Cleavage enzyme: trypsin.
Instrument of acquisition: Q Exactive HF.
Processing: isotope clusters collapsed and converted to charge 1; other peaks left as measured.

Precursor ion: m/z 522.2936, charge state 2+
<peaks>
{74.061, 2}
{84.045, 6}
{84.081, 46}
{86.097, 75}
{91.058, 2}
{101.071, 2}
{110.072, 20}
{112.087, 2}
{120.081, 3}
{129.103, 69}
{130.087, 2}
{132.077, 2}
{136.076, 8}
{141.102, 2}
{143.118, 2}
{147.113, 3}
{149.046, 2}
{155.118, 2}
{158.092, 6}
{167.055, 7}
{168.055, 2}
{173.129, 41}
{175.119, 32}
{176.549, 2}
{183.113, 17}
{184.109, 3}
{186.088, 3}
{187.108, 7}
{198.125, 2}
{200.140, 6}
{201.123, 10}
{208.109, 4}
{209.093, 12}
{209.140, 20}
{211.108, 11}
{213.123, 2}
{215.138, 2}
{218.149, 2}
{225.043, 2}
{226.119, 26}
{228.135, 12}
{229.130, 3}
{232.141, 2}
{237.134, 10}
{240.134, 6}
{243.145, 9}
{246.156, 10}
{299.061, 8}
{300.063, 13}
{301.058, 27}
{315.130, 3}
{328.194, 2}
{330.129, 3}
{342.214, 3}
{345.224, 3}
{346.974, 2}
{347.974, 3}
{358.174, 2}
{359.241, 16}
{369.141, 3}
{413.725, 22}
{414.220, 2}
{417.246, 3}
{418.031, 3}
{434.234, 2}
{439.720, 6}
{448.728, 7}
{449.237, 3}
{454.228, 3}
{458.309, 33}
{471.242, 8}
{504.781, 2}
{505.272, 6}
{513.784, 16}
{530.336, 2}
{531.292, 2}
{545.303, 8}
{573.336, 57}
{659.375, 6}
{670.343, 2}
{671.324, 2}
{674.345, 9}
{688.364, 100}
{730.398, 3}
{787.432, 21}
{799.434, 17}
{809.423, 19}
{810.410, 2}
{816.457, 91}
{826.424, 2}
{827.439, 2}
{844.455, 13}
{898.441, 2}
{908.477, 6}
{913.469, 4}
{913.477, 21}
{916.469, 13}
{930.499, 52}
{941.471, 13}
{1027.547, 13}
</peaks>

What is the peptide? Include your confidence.
LNKDDVLAR 99%

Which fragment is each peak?
175.12 y1; 246.16 y2; 359.24 y3; 458.31 y4; 573.34 y5; 688.36 y6; 816.46 y7; 930.50 y8; 228.14 b2; 158.09 y1-NH3; 229.13 y2-NH3; 342.21 y3-NH3; 799.43 y7-NH3; 913.48 y8-NH3; 211.11 b2-NH3; 454.23 b4-NH3; 200.14 a2; 513.78 precursor-NH3++; 243.15 internal-NK; 330.13 internal-DDV; 358.17 internal-NKD; 84.08 K-NH3 immonium; 86.10 L/I immonium; 112.09 R-NH3 immonium

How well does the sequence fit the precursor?
Referenced to the computed m/z of 522.2958, the error is -4.3 ppm.